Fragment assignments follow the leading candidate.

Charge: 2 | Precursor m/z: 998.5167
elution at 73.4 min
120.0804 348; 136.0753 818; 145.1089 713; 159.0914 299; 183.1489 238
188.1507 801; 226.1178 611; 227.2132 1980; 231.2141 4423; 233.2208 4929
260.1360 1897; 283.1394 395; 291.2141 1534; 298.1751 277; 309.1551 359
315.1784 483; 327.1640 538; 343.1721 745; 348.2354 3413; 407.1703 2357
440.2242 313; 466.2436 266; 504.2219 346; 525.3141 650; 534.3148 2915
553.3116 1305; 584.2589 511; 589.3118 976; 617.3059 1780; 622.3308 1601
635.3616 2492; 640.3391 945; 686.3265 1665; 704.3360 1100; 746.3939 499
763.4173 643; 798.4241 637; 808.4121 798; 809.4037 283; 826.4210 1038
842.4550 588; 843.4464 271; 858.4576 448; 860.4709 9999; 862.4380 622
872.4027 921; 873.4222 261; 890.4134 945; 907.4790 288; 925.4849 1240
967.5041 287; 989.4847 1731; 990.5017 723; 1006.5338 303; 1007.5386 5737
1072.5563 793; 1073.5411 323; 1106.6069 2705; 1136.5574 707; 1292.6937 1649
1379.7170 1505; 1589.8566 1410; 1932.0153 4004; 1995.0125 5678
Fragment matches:
- 291.21: y(1) +K[iTRAQ4plex]
- 348.24: y(2) +G
- 534.31: y(3) +W
- 635.36: y(4) +T
- 763.42: y(5) +Q
- 860.47: y(6) +P
- 1007.54: y(7) +F
- 1106.61: y(8) +V
- 1292.69: y(9) +W
- 1379.72: y(10) +S
- 1589.86: y(12) +PL
- 260.14: b(1) +[iTRAQ4plex]-D
- 407.17: b(2) +M[Oxidation]
- 504.22: b(3) +P
- 617.31: b(4) +L
- 704.34: b(5) +S
- 890.41: b(6) +W
- 989.48: b(7) +V
- 1136.56: b(8) +F
- 746.39: y(5)-17
- 842.46: y(6)-18
- 843.45: y(6)-17
- 343.17: b(2)-64
- 440.22: b(3)-64
- 553.31: b(4)-64
- 640.34: b(5)-64
- 686.33: b(5)-18
- 826.42: b(6)-64
- 872.40: b(6)-18
- 925.48: b(7)-64
- 1072.56: b(8)-64
- 589.31: a(4)
- 226.12: internal PQ
- 298.18: internal PLS
- 309.16: internal PQT-18
- 327.16: internal PQT
- 120.08: immonium F
- 159.09: immonium W
- 145.11: whole tag
ID: [iTRAQ4plex]-DM[Oxidation]PLSWVFPQTWGK[iTRAQ4plex]
Probability correct: 99%
Alternative assignments: nothing close
Chemical formula: C89[13C]6H138N20[15N]2O23S
Theoretical neutral mass: 1995.0168 Da
Cleavages seen: 13 of 13
Order not shown by the fragments: none

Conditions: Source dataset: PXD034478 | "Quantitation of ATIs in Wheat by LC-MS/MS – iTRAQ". The study covers Triticum aestivum and Triticum turgidum subsp. durum. Flour extracted with 50% 1-propanol/Tris/DTT (total extractable protein), acetone precipitation, trypsin digestion, iTRAQ 4-plex labelling, high-pH RP fractionation into 12 fractions, nanoLC on PepMap C18 with Q Exactive HF DDA. Recorded for this sample: material: wholemeal flour (grain); extract: total extractable protein (50% 1-propanol, Tris-HCl, DTT), tryptic peptides; itraq mix: control cultivar (114, 116) and ATI-silenced line (115, 117). The enzyme used for digestion was trypsin. Data acquired on Q Exactive HF.